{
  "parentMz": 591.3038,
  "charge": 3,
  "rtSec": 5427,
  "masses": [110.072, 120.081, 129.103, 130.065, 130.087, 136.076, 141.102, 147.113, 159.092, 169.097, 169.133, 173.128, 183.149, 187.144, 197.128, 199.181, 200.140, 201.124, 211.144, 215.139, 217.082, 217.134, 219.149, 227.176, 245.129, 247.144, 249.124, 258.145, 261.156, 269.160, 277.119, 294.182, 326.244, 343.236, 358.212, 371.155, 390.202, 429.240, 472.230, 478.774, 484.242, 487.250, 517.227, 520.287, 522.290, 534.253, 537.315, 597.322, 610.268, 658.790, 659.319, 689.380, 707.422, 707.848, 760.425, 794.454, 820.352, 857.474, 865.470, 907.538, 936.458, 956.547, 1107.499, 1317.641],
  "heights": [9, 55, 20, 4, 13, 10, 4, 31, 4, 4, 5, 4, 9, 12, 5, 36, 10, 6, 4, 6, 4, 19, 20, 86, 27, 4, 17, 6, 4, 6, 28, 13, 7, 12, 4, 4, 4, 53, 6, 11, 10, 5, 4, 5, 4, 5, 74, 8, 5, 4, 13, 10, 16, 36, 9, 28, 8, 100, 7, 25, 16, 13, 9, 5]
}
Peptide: PFLPPISSIGYHQC[Carbamidomethyl]R - 45%
Observed mass: 1770.890 Da
Peak identities:
ion	m/z
y6	820.35
y9	1107.50
y11	1317.64
y11²⁺	659.32
y12²⁺	707.85
b2	245.13
b3	358.21
a2	217.13
imm(H)	110.07
imm(F)	120.08
imm(Y)	136.08

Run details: The digesting enzyme was trypsin. Fragmentation | HCD.